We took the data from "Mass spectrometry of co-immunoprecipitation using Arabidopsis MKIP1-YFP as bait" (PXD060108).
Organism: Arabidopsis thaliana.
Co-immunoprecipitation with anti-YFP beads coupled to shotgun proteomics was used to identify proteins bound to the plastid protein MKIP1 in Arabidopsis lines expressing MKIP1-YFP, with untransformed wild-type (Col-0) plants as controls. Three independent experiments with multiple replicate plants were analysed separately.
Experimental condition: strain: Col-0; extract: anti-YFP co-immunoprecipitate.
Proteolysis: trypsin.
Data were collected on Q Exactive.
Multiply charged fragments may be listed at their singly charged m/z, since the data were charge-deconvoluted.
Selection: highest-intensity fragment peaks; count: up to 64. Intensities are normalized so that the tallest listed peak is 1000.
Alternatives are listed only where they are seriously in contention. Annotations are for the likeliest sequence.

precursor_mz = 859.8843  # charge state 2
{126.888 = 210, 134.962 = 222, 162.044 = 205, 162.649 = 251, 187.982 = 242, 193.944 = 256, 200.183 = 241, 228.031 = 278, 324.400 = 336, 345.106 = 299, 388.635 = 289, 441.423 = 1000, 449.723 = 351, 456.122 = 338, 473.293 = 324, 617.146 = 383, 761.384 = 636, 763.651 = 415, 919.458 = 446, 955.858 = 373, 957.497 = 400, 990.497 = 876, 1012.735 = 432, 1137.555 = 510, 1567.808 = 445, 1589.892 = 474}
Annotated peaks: y7 (761.384), y9 (919.458), y10 (990.497), y11 (1137.555)
Peptide: DSDYTFASAGQNSISR - 0.90
Formula: C71H107N21O29; Calculated monoisotopic mass: 1717.7544 Da; Precursor mass error: -0.2 ppm; Explained intensity: 24%; Bond coverage: 4 of 15; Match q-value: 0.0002; Neutral mass: 1717.754 Da; Order not shown by the fragments: D1-T5, S8-A9, G10-R16